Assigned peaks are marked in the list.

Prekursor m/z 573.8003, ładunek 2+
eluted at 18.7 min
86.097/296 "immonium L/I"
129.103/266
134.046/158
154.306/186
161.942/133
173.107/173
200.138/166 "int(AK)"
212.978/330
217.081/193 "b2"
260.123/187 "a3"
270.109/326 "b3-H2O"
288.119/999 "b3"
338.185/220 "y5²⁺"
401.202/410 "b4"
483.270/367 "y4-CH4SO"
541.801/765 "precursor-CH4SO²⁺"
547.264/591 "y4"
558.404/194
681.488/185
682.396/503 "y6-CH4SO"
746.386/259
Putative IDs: {"[Formyl]-STALAKPQM[Oxidation]R": "85%"}
Modifications: formylation on the N-terminus and oxidation on M9; Molecular formula: C47H83N15O16S; Error: -0.2 ppm; Matched intensity: 73%; Bond coverage: 5 of 9; Protein match: Cytochrome c oxidase subunit 6C (COX6C, P04038); Organism: Bos taurus; Residues whose order the peaks leave open: S1-T2, P7-R10

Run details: Sample source (organism): Bos taurus. Experimental condition: strain: German Holstein; material: kidney cortex and medulla; medium: total mixed ration, 15% crude protein. Proteins were cut into peptides with trypsin. Spectra from Q Exactive HF.